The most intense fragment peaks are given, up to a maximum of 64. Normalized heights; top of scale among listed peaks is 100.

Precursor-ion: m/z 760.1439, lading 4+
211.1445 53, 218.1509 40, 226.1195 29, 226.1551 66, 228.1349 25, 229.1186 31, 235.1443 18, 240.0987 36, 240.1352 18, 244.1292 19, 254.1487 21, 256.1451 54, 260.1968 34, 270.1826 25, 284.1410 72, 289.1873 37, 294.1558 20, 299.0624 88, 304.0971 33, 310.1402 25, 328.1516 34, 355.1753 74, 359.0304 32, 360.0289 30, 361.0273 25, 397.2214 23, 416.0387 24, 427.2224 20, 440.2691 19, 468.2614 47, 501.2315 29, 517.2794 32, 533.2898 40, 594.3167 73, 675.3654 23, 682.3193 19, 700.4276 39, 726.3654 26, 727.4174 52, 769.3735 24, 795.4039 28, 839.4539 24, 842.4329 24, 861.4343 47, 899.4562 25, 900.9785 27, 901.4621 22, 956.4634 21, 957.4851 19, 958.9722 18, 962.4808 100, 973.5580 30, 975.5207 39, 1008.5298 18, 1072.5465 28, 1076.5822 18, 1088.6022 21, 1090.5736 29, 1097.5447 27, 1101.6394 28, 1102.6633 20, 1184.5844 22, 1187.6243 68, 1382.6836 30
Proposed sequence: LPWAPTEVNIDIKEQ(+0.98)DPKTGEEGSIAAK
Certainty: 65%
Runners-up: LPWAPTEVN(+0.98)IDIKEQDPKTGEEGSIAAK (15%); LPWAPTEVNIDIKEQDPKTGEEGSIAAK picked at isotope +1 (5%)
Neutral mass: 3036.546 Da
Fragment assignments (best match):
218.1509: y2
289.1873: y3
675.3654: y7
861.4343: y9
962.4808: y10
1090.5736: y11
1187.6243: y12
594.3167: y12²⁺
901.4621: y17²⁺
958.9722: y18²⁺
1072.5465: y20²⁺
211.1445: b2
397.2214: b3
468.2614: b4
795.4039: b7
1008.5298: b9
726.3654: b19³⁺
440.2691: a4
310.1402: internal-PTE-H2O
328.1516: internal-PTE
355.1753: internal-PWA
427.2224: internal-PTEV
682.3193: internal-PWAPTE

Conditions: Sampled organism(s): Nitrospira moscoviensis. The sample: strain: M-1; genome: NZ_CP011801.1; material: cells; medium: NOB mineral salts medium with nitrite; setting: membrane bioreactor, steady state; extract: membrane protein fraction (DDM solubilised). Enzymatic digestion was performed using trypsin. The instrument in this experiment was Q Exactive.